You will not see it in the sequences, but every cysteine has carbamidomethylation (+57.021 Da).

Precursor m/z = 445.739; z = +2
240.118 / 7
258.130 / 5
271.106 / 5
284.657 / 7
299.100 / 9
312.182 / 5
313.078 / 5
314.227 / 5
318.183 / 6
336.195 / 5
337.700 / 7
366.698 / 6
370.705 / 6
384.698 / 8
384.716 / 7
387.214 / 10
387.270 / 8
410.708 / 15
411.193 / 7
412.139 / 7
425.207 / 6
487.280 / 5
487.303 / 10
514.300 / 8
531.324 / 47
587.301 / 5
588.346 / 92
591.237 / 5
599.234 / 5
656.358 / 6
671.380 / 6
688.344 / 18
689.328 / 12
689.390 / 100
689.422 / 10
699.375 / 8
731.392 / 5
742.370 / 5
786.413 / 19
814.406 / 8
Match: SNTGSGLVR (confidence 0.99)
Mods: none | Formula: C35H63N13O14 | Monoisotopic mass: 889.4617 Da | Share of listed intensity explained: 55% | Backbone bonds with an ion: 4 of 8 | Source protein: TonB-dependent receptor (CCNA_00210, A0A0H3C4Q2) | Precursor neutral mass: 889.463 Da
Annotated peaks: 689.390 (y7), 588.346 (y6), 531.324 (y5), 786.413 (y8-NH3), 387.270 (y3), 514.300 (y5-NH3), 671.380 (y7-H2O), 336.195 (y7-H2O^2+)

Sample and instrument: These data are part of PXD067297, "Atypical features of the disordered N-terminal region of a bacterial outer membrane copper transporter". Source species: Caulobacter vibrioides NA1000. Experimental condition: strain: NA1000; medium: PYE. For digestion, trypsin was used. Data were collected on timsTOF Pro.